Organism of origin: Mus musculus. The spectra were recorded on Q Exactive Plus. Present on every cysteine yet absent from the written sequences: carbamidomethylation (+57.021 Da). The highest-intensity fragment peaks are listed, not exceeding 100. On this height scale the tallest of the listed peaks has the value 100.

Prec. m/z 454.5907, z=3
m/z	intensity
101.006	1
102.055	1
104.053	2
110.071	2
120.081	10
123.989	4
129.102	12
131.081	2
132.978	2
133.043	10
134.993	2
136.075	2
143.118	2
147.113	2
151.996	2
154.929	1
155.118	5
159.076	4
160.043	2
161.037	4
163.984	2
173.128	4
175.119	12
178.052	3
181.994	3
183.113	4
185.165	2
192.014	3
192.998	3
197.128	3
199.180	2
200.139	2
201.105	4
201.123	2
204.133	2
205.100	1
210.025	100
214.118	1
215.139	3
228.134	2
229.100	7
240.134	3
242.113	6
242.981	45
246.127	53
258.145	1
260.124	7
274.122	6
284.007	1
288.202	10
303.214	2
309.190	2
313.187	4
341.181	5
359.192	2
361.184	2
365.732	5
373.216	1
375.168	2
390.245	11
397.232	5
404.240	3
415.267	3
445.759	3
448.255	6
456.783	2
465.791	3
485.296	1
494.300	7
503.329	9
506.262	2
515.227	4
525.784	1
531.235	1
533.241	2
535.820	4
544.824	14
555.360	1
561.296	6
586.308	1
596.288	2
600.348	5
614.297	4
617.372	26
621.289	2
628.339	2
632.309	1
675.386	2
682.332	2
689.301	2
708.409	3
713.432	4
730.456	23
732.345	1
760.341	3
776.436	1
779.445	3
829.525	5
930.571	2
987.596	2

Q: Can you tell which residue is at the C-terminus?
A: R, arginine.

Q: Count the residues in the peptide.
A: 12 residues.

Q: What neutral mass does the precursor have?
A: Take the m/z, subtract 1.00728, multiply what remains by 3, and you get 1360.750 Da.

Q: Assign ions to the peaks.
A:
m/z 175.12: y1+
m/z 303.21: y2+
m/z 390.25: y3+
m/z 503.33: y4+
m/z 617.37: y5+
m/z 309.19: y5++
m/z 730.46: y6+
m/z 365.73: y6++
m/z 829.53: y7+
m/z 415.27: y7++
m/z 930.57: y8+
m/z 465.79: y8++
m/z 987.60: y9+
m/z 494.30: y9++
m/z 544.82: y10++
m/z 274.12: b2+
m/z 375.17: b3+
m/z 533.24: b5+
m/z 632.31: b6+
m/z 373.22: y3-NH3+
m/z 600.35: y5-NH3+
m/z 713.43: y6-NH3+
m/z 456.78: y8-H2O++
m/z 485.30: y9-H2O++
m/z 535.82: y10-H2O++
m/z 515.23: b5-H2O+
m/z 614.30: b6-H2O+
m/z 133.04: a1+
m/z 246.13: a2+
m/z 240.13: internal GTV-H2O
m/z 242.11: internal TGT-H2O
m/z 258.15: internal GTV
m/z 260.12: internal TGT
m/z 359.19: internal TGTV

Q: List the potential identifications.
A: CITGTVLNISKR (99%)

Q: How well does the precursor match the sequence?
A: Since the calculated m/z is 454.5905, the error works out to +0.4 ppm.